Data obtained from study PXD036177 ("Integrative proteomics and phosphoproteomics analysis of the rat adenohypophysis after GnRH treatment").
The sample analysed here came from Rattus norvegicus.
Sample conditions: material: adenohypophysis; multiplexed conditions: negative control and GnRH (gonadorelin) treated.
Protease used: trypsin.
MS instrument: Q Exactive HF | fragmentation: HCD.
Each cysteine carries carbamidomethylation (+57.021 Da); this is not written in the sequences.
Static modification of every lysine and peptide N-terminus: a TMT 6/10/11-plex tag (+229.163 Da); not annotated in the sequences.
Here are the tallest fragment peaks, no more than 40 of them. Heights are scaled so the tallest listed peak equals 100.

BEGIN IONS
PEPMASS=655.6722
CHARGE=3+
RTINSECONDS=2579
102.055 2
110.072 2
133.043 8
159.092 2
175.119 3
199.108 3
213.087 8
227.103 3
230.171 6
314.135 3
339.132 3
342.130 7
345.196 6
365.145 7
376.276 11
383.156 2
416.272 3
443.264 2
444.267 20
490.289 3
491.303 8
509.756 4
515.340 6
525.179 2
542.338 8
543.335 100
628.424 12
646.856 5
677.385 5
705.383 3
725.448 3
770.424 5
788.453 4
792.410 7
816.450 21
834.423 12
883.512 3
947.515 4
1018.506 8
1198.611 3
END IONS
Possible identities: {"LM[Oxidation]SQELPEDWDK": "99%"}
Modified residues: oxidation on M2
Calculated monoisotopic mass: 1963.9967 Da
Error: -1.0 ppm
Intensity explained: 27%
Species: Rattus norvegicus
Annotated peaks:
376.276 → y1
491.303 → y2
677.385 → y3
792.410 → y4
1018.506 → y6
509.756 → y6^2
490.289 → b2
705.383 → b4
834.423 → b5
947.515 → b6
770.424 → b5-CH4SO
883.512 → b6-CH4SO
342.130 → internal-PED
102.055 → Imm-E
159.092 → Imm-W
230.171 → intact tag